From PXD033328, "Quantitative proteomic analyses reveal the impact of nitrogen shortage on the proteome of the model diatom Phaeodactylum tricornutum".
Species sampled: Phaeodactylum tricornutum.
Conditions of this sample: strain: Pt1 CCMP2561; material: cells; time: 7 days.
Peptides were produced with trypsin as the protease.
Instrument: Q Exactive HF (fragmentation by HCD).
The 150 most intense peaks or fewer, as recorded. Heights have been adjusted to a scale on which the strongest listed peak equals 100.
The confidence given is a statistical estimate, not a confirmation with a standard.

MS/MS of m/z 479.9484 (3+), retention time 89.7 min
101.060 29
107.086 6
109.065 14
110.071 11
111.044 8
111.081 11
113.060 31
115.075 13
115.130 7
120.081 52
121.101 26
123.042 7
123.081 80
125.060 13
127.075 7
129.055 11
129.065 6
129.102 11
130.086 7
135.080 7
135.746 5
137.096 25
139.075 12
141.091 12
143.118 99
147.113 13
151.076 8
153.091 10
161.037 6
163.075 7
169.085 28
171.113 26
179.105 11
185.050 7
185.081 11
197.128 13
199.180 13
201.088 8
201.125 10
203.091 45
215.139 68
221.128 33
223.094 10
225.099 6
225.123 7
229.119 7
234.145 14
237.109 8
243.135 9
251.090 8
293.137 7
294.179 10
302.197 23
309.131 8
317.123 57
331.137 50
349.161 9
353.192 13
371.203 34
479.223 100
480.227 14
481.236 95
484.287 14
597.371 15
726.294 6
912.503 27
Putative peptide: AVEILSDILLHSK
Confidence: confident
Alternatives: none
Modifications: none | Theoretical neutral mass: 1436.8239 Da | Bond coverage: 6 of 12 | Protein match: Mitochondrial processing peptidase (PTTT1_LOCUS9758, A0A8J9S0U3) | Position in protein: 127-139 | Order taken from the database: A1-V2, E3-I8
What each peak is:
m/z 110.071: imm(H)
m/z 129.102: y1-H2O
m/z 130.086: y1-NH3
m/z 143.118: a2
m/z 147.113: y1
m/z 171.113: b2
m/z 234.145: y2
m/z 353.192: y3-H2O
m/z 371.203: y3
m/z 484.287: y4
m/z 597.371: y5